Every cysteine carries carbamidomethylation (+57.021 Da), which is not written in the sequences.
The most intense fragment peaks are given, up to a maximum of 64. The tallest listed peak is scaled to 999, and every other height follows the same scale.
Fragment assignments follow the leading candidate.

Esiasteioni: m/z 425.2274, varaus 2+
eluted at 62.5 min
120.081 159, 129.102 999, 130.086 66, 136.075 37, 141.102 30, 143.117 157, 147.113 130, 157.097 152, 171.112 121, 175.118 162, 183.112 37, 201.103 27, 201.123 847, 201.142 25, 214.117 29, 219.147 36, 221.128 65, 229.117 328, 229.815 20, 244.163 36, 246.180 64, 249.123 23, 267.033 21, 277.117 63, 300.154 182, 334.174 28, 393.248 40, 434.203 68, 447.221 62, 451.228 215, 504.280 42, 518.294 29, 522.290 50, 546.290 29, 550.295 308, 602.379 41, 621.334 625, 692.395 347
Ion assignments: 175.118: y1+ +R, 451.228: y3+ +FE, 550.295: y4+ +V, 621.334: y5+ +A, 229.117: b2+ +DL, 300.154: b3+ +A, 546.290: b5+ +VF, 434.203: y3-NH3+, 201.123: a2+, 518.294: a5+, 143.117: internal AV-CO, 171.112: internal AV, 249.123: internal FE-CO, 277.117: internal FE, 447.221: internal AVFE, 120.081: Imm-F
Proposed peptide: DLAVFER
Reliability: 0.99
Modifications: none | Precursor mass error: +1.2 ppm | Bonds covered: 5 of 6 | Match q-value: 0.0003 | Neutral mass: 848.440 Da | Residues the ladder does not order: D1-L2

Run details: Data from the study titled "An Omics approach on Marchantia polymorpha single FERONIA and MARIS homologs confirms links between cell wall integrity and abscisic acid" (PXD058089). The sample was prepared from Marchantia polymorpha. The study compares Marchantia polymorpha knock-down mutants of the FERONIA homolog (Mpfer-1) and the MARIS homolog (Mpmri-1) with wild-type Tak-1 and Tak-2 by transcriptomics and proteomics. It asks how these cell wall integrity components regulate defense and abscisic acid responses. Conditions of this sample: run type: fraction series; material: thallus with rhizoids; pooled conditions: Tak-1, Tak-2, Mpfer-1, Mpmri-1; extract: strong cation exchange fractionation; fraction: SCX fraction 6. Digestion: trypsin. For these measurements the instrument was Q Exactive Plus and fragmentation was done by HCD.